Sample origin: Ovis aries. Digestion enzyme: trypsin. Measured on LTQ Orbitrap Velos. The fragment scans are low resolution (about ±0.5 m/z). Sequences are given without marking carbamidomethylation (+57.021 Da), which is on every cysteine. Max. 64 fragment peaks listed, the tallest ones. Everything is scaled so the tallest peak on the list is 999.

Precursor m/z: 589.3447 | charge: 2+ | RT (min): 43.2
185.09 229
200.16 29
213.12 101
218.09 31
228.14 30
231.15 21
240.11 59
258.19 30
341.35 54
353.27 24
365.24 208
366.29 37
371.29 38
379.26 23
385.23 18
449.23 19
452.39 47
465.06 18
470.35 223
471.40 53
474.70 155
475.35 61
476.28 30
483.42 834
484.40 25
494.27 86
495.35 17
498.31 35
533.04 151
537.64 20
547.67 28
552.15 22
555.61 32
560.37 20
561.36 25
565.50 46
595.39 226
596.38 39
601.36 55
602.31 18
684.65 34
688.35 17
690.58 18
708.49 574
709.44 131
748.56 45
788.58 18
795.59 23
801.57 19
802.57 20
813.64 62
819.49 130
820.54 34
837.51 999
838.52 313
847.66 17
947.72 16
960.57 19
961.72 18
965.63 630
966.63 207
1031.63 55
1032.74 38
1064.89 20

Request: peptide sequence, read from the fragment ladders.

Precursor record: m/z 589.3447 | charge 2+ | neutral mass 1176.675 Da.

y series | from C-terminus | start H2O + H+ (19.018):
y2 218.09: +199.07 = possibly A + K/Q
y3 365.24: +147.15 = F
y4 494.27: +129.03 = E
y5 595.39: +101.12 = T
y6 708.49: +113.10 = L/I
y7 837.51: +129.02 = E
y8 965.63: +128.12 = K/Q
Last y -> MH+ (whole peptide): 212.05 = possibly D + P, or L/I + V

b ions in order from the N-terminus, measured from a proton (1.007):
b2 213.12: +212.11 = possibly D + P, or L/I + V
b3 341.35: +128.23 = K/Q
b4 470.35: +129.00 = E
b ion 813.64: +343.29 = a stretch of undetermined residues
b ion 960.57: +146.93 = F
b ion 1031.63: +71.06 = A
Gap between the last b ion and the whole peptide (MH+, less water): 128.04 = K/Q

Result: {212.11}(K/Q)ELTEFA(K/Q), incomplete where a mass is shown. Mass does not tell L from I, so L stands for either.

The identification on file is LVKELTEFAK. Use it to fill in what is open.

- LV: calculated 212.152, observed 212.11
Whole peptide: calculated 1176.675 Da, measured 1176.675.

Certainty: 99%
Matched peaks: 185.09 = a2, 200.16 = y2-H2O, 213.12 = b2, 218.09 = y2, 341.35 = b3, 365.24 = y3, 366.29 = y3 iso1, 452.39 = b4-H2O, 470.35 = b4, 471.40 = b4 iso1, 483.42 = y8^2, 494.27 = y4, 495.35 = y4 iso1, 533.04 = y9^2, 565.50 = b5-H2O, 595.39 = y5, 596.38 = y5 iso1, 708.49 = y6, 709.44 = y6 iso1, 795.59 = b7-H2O, 813.64 = b7, 819.49 = y7-H2O, 837.51 = y7, 838.52 = y7 iso1, 960.57 = b8, 965.63 = y8, 966.63 = y8 iso1, 1031.63 = b9, 1032.74 = b9 iso1